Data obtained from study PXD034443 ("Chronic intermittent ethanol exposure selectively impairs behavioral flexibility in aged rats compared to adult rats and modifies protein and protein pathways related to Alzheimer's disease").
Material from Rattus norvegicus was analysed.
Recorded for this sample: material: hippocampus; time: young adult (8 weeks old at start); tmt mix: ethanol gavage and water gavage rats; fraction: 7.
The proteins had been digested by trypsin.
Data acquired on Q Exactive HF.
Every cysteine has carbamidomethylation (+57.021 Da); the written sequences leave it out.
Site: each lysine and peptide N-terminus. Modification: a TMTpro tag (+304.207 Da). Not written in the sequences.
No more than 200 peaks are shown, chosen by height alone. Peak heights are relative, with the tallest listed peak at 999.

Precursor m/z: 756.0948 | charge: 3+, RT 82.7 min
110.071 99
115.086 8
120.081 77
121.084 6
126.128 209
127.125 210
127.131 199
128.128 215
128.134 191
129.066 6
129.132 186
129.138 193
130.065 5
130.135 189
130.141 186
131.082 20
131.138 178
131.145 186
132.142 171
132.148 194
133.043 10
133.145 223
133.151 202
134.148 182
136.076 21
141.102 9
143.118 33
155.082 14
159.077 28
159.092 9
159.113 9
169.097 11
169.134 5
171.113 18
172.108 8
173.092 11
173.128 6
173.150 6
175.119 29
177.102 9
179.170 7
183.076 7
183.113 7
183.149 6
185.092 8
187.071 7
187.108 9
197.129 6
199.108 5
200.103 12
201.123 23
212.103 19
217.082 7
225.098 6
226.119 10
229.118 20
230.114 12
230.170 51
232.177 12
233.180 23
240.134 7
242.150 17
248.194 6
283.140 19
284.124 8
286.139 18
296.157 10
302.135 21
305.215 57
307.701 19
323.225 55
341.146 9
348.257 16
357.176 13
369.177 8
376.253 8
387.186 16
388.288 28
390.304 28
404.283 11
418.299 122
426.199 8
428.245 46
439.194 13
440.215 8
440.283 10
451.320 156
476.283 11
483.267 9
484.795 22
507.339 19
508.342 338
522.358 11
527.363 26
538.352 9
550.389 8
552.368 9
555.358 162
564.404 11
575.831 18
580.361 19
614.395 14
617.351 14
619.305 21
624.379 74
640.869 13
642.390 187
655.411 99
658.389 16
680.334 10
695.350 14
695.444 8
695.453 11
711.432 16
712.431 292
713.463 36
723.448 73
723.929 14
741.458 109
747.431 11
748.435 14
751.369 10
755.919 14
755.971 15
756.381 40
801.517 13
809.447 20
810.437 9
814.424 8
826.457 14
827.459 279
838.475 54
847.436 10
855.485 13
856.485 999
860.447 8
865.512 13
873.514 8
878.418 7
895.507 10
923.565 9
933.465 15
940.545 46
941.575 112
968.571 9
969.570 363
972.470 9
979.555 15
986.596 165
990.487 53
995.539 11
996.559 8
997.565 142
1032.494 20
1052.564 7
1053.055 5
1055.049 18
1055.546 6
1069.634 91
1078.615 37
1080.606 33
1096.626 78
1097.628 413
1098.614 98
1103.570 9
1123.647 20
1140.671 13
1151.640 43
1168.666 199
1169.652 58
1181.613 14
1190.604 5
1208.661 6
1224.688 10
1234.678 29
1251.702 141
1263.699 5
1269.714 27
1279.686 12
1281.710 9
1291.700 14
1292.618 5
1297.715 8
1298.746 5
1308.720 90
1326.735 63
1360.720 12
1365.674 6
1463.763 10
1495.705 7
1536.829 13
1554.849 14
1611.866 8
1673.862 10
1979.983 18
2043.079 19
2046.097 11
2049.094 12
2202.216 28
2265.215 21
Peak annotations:
451.320	y1
508.342	y2
655.411	y3
712.431	y4
827.459	y5
940.545	y6
997.565	y7
1098.614	y8
1169.652	y9
1297.715	y10
418.299	b1
555.358	b2
642.390	b3
741.458	b4
856.485	b5
969.570	b6
1097.628	b7
1168.666	b8
1269.714	b9
1326.735	b10
1554.849	b12
1611.866	b13
809.447	y5-H2O
810.437	y5-NH3
979.555	y7-H2O
1279.686	y10-H2O
624.379	b3-H2O
723.448	b4-H2O
838.475	b5-H2O
476.283	b6-H2O 2+
1080.606	b7-NH3
1151.640	b8-NH3
575.831	b8-H2O 2+
1251.702	b9-H2O
1308.720	b10-H2O
1536.829	b12-H2O
390.304	a1
527.363	a2
614.395	a3
713.463	a4
941.575	a6
1069.634	a7
1140.671	a8
1298.746	a10
131.082	int(TG-CO)
143.118	int(GL-CO)
155.082	int(AT-H2O)
159.077	int(TG)
159.113	int(SV-CO)
169.097	int(SV-H2O)
171.113	int(GL)
172.108	int(QA-CO)
173.092	int(AT)
187.108	int(SV)
200.103	int(QA)
201.123	int(DL-CO)
212.103	int(ATG-H2O)
225.098	int(HS)
229.118	int(DL)
230.114	int(ATG)
242.150	int(LQ)
284.124	int(SVD-H2O)
286.139	int(GLD)
302.135	int(SVD)
357.176	int(DLQ)
387.186	int(TGLD)
439.194	int(HSVD)
110.071	imm H
120.081	imm F
305.215	intact tag
126.128	tag reporter
127.125	tag reporter
127.131	tag reporter
128.128	tag reporter
128.134	tag reporter
129.132	tag reporter
129.138	tag reporter
130.135	tag reporter
130.141	tag reporter
131.138	tag reporter
131.145	tag reporter
132.142	tag reporter
132.148	tag reporter
133.145	tag reporter
133.151	tag reporter
134.148	tag reporter
121.084	imm F M+1
Possible identities: {"IHSVDLQATGLDGFGK": 0.99}
Modified residues: only the fixed ones
Elemental formula: C89[13C]14H166N22[15N]4O30
Monoisotopic mass: 2265.2614 Da
Precursor error: +0.5 ppm
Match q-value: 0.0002
Precursor neutral mass: 2265.263 Da
Residues the ladder does not order: none